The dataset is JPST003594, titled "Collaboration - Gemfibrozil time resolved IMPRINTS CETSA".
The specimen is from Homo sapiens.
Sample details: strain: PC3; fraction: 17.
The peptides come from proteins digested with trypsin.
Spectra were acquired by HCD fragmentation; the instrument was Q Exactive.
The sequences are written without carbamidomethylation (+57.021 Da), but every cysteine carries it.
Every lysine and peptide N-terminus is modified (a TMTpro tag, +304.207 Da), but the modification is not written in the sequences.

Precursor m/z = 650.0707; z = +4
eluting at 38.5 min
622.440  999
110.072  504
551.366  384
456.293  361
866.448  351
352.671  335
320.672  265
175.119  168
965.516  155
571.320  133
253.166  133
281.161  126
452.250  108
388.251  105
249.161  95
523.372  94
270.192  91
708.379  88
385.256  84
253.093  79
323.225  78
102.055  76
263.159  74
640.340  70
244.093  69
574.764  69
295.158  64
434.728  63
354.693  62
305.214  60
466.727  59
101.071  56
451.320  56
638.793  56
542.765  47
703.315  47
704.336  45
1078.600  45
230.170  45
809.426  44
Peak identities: 175.119 is y1, 385.256 is y3, 456.293 is y4, 571.320 is y5, 708.379 is y6, 354.693 is y6++, 809.426 is y7, 866.448 is y8, 965.516 is y9, 1078.600 is y10, 452.250 is b1, 295.158 is b2++, 704.336 is b3, 352.671 is b3++, 466.727 is b5++, 574.764 is b7++, 638.793 is b8++, 703.315 is b9++, 270.192 is y2-H2O, 640.340 is b3-CH4SO, 244.093 is internal-DQ, 253.093 is internal-HD, 101.071 is immonium Q, 102.055 is immonium E, 110.072 is immonium H, 305.214 is intact tag
Candidates, best first:
- M[Oxidation]HDLN[Deamidated]TDQENLVGTHDAPIR - fairly high
Elemental formula: C102[13C]7H174N30[15N]2O39S
Calculated monoisotopic mass: 2596.2512 Da
Bonds covered: 16 of 19
Protein match: Mitotic checkpoint protein BUB3 (BUB3, O43684)
Position in protein: 81-100
Measured neutral mass: 2596.254 Da
Residues whose order the peaks leave open: L4-N5, T6-D7, P18-I19